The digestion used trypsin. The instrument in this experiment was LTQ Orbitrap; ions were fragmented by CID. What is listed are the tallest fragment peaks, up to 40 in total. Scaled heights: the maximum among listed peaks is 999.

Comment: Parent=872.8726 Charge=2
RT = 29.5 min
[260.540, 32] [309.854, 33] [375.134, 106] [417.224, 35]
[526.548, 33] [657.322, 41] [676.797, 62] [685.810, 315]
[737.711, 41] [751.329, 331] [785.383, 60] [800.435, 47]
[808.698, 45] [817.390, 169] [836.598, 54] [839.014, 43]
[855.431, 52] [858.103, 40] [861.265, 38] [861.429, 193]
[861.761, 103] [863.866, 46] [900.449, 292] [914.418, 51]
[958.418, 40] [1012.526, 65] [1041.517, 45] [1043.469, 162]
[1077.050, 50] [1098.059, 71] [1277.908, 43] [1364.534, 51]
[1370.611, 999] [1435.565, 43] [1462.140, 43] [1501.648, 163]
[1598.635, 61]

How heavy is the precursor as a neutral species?
1743.731 Da, obtained as 2 × (m/z − 1.00728).

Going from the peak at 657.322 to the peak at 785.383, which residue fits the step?
gap=128.061; residue=glutamine (Q); residue mass=128.059

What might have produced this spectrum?
1) DQMPTEEEQFEAYK (prob. 0.99)

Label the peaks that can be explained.
375.134 is b3; 657.322 is y5; 676.797 is y11-H2O^2; 685.810 is y11^2; 751.329 is y12^2; 785.383 is y6; 863.866 is precursor-H2O^2; 914.418 is y7; 1043.469 is y8; 1364.534 is b11; 1370.611 is y11; 1435.565 is b12; 1501.648 is y12; 1598.635 is b13

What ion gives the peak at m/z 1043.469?
m/z 1043.469 is identified as y8, representing the last 8 residues (EEQFEAYK), charge 1+.

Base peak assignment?
Ion: y11. m/z: 1370.611. Corresponds to the last 11 residues (PTEEEQFEAYK), charge 1+.